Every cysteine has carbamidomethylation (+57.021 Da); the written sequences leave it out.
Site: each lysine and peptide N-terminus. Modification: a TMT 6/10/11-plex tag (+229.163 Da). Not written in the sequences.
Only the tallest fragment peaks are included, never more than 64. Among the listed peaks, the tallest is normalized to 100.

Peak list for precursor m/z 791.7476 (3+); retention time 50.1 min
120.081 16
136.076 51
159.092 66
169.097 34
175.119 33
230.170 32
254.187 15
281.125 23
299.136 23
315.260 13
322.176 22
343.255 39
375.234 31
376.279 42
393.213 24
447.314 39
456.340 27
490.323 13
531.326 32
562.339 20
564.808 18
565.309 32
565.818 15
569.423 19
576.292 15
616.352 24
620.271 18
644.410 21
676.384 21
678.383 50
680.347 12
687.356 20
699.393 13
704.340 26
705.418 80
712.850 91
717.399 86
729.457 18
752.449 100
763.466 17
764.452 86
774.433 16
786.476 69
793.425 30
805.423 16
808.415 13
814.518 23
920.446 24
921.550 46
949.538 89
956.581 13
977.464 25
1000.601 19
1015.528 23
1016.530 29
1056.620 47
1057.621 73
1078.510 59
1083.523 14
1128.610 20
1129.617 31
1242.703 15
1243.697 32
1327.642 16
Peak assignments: 120.08 immonium F; 136.08 immonium Y; 230.17 tag ion; 315.26 a1; 343.26 b1; 376.28 y1; 447.31 y2; 456.34 b2; 562.34 y3; 569.42 b3; 620.27 internal-PPFYD; 676.38 y4; 704.34 y10-NH3²⁺; 712.85 y10²⁺; 729.46 b4; 786.48 b5; 805.42 y5; 920.45 y6; 921.55 a6; 949.54 b6; 1083.52 y7; 1327.64 y9
Candidate peptides:
- ILLCGYPPFYDENDAK (99%)
Elemental formula: C104[13C]8H167N21[15N]2O31S; Precursor mass error: +3.4 ppm; Explained intensity: 35%; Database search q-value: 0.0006; Protein's organism: Rattus norvegicus; Specificity: one end was not made by the enzyme

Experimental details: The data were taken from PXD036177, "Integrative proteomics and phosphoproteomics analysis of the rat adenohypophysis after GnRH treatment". The sample originates from Rattus norvegicus. Sample conditions: material: adenohypophysis; multiplexed conditions: negative control and GnRH (gonadorelin) treated. The digesting enzyme was trypsin. The peptide ions were fragmented by HCD; the mass spectrometer was Q Exactive HF.